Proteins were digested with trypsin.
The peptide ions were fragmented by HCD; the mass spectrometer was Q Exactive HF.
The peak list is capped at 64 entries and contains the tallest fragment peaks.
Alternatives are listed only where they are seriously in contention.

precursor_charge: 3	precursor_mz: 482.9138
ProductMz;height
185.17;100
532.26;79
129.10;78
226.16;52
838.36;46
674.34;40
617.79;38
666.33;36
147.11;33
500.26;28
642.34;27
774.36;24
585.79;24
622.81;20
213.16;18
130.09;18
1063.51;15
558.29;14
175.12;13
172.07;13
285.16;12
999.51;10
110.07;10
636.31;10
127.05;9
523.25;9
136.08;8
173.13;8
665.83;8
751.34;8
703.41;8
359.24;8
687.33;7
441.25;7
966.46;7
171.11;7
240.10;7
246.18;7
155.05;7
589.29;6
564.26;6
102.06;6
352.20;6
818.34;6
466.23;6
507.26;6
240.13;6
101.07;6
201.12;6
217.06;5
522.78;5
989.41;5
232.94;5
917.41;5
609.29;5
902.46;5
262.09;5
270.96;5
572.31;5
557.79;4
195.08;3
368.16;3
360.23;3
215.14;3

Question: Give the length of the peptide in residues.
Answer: A total of 13 residues.

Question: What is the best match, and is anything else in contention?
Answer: VLGNPKSDEM(+15.99)NVK (99%)

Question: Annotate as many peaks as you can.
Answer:
ion	m/z
y1	147.11
y2	246.18
y4	507.26
y5	636.31
y6	751.34
y7	838.36
y8	966.46
y9	1063.51
y9(2+)	532.26
y10(2+)	589.29
y11(2+)	617.79
y12(2+)	674.34
b2	213.16
y1-H2O	129.10
y1-NH3	130.09
y5-CH4SO	572.31
y6-CH4SO	687.33
y7-CH4SO	774.36
y8-CH4SO	902.46
y9-CH4SO(2+)	500.26
y9-H2O(2+)	523.25
y11-CH4SO(2+)	585.79
y11-NH3(2+)	609.29
y12-CH4SO(2+)	642.34
y12-NH3(2+)	665.83
a2	185.17
internal LG	171.11
internal GN	172.07
internal PK	226.16
internal M(+15.99)N	262.09
internal LGN	285.16
Imm-E	102.06

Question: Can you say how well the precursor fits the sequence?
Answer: The calculated m/z comes out at 482.9134, for an error of +0.8 ppm.

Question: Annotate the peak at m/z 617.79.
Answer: At m/z 617.79: y11(2+), corresponding to the last 11 residues (GNPKSDEMNVK), charge 2+.

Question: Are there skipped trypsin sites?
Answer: The number of missed sites is 1: after K6.